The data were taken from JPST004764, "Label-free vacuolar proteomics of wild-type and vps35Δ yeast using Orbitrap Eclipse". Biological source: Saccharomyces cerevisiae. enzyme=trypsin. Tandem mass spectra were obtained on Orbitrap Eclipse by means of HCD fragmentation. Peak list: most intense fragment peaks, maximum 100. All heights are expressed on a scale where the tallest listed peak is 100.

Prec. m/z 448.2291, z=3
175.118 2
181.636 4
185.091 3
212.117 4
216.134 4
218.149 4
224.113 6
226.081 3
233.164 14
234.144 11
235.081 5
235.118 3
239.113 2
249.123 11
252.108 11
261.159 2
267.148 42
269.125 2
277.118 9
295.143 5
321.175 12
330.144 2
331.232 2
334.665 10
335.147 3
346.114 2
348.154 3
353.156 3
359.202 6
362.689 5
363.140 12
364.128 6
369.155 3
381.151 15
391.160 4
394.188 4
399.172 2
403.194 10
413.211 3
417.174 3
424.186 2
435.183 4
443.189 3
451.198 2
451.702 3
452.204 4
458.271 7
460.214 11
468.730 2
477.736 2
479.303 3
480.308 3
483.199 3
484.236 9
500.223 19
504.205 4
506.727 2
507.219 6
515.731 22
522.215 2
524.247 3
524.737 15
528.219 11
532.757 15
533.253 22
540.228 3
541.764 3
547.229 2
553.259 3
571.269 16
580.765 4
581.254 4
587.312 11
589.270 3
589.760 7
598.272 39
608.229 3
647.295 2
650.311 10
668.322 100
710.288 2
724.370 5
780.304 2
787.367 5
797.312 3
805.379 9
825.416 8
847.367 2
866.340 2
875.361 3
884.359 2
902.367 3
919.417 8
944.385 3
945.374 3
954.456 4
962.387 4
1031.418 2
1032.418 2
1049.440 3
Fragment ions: {"533.253": "y9-NH3^2", "532.757": "y9-H2O^2", "233.164": "a2", "587.312": "y5", "825.416": "y7", "458.271": "y4", "359.202": "y3", "362.689": "y6^2", "724.370": "y6", "954.456": "y8", "541.764": "y9^2", "413.211": "y7^2", "468.730": "y8-H2O^2", "477.736": "y8^2", "175.118": "y1", "261.159": "b2"}
Leading candidate: FLQETHEVSPR [confident]
PTMs: none
Calculated monoisotopic mass: 1341.6677 Da